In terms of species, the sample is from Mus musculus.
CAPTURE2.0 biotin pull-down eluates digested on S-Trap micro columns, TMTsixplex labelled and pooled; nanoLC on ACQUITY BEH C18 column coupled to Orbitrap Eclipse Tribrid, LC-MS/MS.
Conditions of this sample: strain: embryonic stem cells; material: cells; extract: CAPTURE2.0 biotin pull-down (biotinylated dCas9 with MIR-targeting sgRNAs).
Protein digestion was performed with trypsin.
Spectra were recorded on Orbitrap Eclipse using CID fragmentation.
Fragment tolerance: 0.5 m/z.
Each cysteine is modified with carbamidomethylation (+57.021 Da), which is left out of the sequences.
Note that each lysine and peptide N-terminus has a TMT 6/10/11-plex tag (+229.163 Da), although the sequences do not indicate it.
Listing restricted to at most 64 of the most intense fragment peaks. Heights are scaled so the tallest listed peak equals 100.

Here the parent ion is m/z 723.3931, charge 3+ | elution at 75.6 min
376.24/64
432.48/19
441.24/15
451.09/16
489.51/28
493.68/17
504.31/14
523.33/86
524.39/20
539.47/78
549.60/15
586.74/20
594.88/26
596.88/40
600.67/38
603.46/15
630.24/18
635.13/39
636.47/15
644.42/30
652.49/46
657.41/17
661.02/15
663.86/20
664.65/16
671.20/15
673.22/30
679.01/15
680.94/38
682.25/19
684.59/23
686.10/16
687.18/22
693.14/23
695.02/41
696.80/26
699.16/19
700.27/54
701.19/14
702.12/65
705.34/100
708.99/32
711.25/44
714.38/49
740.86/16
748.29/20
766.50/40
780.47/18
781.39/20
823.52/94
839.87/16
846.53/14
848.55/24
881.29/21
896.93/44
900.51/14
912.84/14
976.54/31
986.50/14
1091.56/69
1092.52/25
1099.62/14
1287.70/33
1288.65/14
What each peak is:
mz,ion
376.24,y1
523.33,y2
652.49,y3
780.47,y4
441.24,y5^2+
539.47,y7^2+
596.88,y8^2+
702.12,y10^2+
603.46,b3
766.50,b4
976.54,b6
1091.56,b7
594.88,b8^2+
1287.70,b9
695.02,b10^2+
823.52,b12^2+
896.93,b13^2+
686.10,b10-H2O^2+
644.42,b9^2+ or y9-H2O^2+
524.39,y2 isotope
1092.52,b7 isotope
1288.65,b9 isotope
Match: MIEYPIDPVTQEFK [99%]
Chemical formula: C95[13C]8H160N18[15N]2O28S | Matched intensity: 47% | Protein match: Lymphocyte-specific helicase (Hells, Q60848) | Residues: 559-572 | Protein's organism: Mus musculus | Precursor neutral mass: 2167.157 Da | Order not shown by the fragments: M1-E3, P5-I6